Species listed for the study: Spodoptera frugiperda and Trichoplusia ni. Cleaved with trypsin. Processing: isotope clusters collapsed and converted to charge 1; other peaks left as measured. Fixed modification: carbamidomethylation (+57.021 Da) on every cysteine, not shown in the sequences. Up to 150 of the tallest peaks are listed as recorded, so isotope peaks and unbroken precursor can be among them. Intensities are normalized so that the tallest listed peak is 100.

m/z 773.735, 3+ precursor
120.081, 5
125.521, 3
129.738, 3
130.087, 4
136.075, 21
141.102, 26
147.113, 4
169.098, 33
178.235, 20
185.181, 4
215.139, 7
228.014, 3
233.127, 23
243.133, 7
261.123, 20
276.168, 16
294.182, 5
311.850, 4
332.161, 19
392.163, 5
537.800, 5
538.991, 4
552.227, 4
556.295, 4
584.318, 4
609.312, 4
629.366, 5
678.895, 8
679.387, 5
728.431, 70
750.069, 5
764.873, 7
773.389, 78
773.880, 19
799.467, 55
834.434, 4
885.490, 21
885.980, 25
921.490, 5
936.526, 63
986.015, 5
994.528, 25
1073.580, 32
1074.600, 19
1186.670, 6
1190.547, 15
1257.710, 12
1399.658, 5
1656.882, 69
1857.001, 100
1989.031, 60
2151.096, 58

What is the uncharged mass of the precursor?
It comes to 2318.183 Da, via (m/z − 1.00728) × 3.

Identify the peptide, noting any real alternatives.
APYMSLGQDVALHHAPLLETR, 0.99

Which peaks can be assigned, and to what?
y2 +TR at 276.168, y6 at 728.431, y7 +A at 799.467, y8 +H at 936.526, y9 +H at 1073.580, y10 +L at 1186.670, y11 +A at 1257.710, y11(2+) at 629.366, y12(2+) +V at 678.895, y15 +GQD at 1656.882, y16(2+) +L at 885.490, y17 +S at 1857.001, y18(2+) +M at 994.528, y19 +Y at 2151.096, b2 +AP at 169.098, b3 +Y at 332.161, y18-17(2+) at 986.015, a2 at 141.102, int(LE-28) at 215.139, int(PY-28) at 233.127, int(LE) at 243.133, int(PY) at 261.123, int(PYM) at 392.163, immonium Y at 136.075

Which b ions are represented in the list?
b2 and b3.

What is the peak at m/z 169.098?
The signal at m/z 169.098 corresponds to b2, namely the first 2 residues (AP), charge 1+.

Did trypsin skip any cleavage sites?
No missed sites.

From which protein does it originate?
Esterase FE4-like (LOC113492818, A0A7E5VDE7, Trichoplusia ni), residues 515 to 535.